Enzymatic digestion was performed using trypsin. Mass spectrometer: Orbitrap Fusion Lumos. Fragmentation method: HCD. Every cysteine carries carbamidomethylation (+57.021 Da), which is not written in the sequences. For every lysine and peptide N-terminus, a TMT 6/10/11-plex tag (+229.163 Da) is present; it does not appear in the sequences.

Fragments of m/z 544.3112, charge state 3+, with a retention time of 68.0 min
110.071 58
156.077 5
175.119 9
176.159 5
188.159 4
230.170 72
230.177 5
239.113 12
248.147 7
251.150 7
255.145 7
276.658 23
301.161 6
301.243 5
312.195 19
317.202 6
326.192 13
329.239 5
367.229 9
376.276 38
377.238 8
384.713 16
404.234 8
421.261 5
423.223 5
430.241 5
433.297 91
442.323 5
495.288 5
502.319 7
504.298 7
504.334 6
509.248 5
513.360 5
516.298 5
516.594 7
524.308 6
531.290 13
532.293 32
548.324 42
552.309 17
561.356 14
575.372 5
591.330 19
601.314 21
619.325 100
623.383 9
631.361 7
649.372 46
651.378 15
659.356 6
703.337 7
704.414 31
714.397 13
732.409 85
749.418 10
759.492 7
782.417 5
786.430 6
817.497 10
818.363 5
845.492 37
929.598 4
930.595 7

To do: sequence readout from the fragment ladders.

Precursor neutral mass is 1629.912 Da (m/z 544.3112, charge state 3+).

Start at 19.018 (water plus a proton) and follow the y series from the C-terminus:
y1 376.276: +357.258 = K(+229.16)
y2 433.297: +57.021 = G
y3 548.324: +115.027 = D
y4 649.372: +101.048 = T
y5 786.430: +137.058 = H
From the final y ion to the whole peptide (MH+): 844.49 = a gap (residues unknown)

b series (read from the N-terminus; start 1.007, a proton):
b1 317.202: +316.195 = S with the terminal +229.16
b2 404.234: +87.032 = S
b3 532.293: +128.059 = Q
b4 619.325: +87.032 = S
b5 732.409: +113.084 = L/I
b6 845.492: +113.083 = L/I

The peptide matched here is SSQSLLHTDGK; its mass is calculated as 1629.909 Da. Caveat: nothing in these steps tells L from I.

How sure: near certain, 99%
Fragment annotation: 110.071: H immonium, 230.170: whole tag, 239.113: HT internal, 251.150: LH internal, 317.202: b1, 376.276: y1, 384.713: y5-H2O++, 404.234: b2, 433.297: y2, 504.298: a3, 532.293: b3, 548.324: y3, 591.330: a4, 601.314: b4-H2O, 619.325: b4, 631.361: y4-H2O, 649.372: y4, 704.414: a5, 714.397: b5-H2O, 732.409: b5, 786.430: y5, 817.497: a6, 845.492: b6